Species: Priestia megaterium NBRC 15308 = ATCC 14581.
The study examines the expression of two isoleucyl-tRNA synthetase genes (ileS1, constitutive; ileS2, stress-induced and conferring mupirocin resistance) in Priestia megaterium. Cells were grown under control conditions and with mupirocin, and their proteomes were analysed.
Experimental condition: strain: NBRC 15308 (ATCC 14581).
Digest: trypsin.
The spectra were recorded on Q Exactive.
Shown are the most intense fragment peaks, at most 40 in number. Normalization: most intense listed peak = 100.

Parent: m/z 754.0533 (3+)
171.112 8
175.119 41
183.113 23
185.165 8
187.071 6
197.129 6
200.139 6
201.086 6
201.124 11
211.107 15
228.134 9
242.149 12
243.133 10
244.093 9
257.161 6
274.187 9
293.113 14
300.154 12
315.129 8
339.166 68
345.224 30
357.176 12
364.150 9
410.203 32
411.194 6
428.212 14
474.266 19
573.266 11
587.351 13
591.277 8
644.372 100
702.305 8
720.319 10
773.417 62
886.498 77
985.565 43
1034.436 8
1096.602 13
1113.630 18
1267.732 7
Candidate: EVQAYEADQIQVLEGLEAVR
Certainty: very strong, 99%
Modifications: none
Monoisotopic mass: 2259.1383 Da
Backbone bonds with an ion: 15 of 19
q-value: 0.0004
Source protein: DNA gyrase subunit B (gyrB, A0A0B6AXD7)
Species: Priestia megaterium
Observed mass: 2259.138 Da
Matched peaks: 171.112 int GL, 175.119 y1, 187.071 int AD, 200.139 int VQ-CO, 201.086 int EA, 201.124 a2, 211.107 b2-H2O, 228.134 int VQ, 242.149 int QI, 243.133 int LE, 244.093 int DQ, 257.161 y2-NH3, 274.187 y2, 293.113 int YE, 300.154 int LEG, 315.129 int ADQ, 339.166 b3-H2O, 345.224 y3, 357.176 b3, 364.150 int AYE, 410.203 b4-H2O, 428.212 b4, 474.266 y4, 573.266 b5-H2O, 587.351 y5, 591.277 b5, 644.372 y6, 702.305 b6-H2O, 720.319 b6, 773.417 y7, 886.498 y8, 985.565 y9, 1034.436 b9, 1096.602 y10-NH3, 1113.630 y10